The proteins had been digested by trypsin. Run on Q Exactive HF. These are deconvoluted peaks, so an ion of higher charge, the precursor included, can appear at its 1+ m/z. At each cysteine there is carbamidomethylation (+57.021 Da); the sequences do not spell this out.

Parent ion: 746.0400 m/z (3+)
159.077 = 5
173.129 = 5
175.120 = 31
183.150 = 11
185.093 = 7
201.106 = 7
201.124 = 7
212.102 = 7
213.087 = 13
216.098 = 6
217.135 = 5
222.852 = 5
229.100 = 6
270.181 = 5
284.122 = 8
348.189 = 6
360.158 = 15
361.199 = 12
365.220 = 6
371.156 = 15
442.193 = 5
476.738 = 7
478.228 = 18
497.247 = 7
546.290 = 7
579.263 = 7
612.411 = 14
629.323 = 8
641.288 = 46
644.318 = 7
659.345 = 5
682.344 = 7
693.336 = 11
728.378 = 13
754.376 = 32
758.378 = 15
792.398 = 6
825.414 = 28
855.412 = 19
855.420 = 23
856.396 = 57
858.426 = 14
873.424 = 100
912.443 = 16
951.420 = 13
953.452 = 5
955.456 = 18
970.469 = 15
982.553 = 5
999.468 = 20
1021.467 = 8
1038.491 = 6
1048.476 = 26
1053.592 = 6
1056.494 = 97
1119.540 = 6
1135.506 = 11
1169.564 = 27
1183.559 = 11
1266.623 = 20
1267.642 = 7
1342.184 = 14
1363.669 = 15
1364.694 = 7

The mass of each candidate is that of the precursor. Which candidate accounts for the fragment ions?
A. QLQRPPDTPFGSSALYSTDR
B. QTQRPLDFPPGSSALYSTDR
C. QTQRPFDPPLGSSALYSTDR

Option C, QTQRPFDPPLGSSALYSTDR. Ion types: b and y; matched: 8 for A, 8 for B and 14 for C.

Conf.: 99%
Labelled peaks: y1+ = 175.120, y4+ = 478.228, y5+ = 641.288, y6+ = 754.376, y7+ = 825.414, y8+ = 912.443, y9+ = 999.468, y10+ = 1056.494, y11+ = 1169.564, y12+ = 1266.623, y13+ = 1363.669, y13++ = 682.344, b7+ = 873.424, b8+ = 970.469, y10-H2O+ = 1038.491, b2-H2O+ = 212.102, b2-NH3+ = 213.087, b4-NH3+ = 497.247, b7-H2O+ = 855.412, b7-NH3+ = 856.396, b8-NH3+ = 953.452, b8-H2O++ = 476.738, int(SA) = 159.077, int(ALY) = 348.189, int(PFD) = 360.158, int(PPLG) = 365.220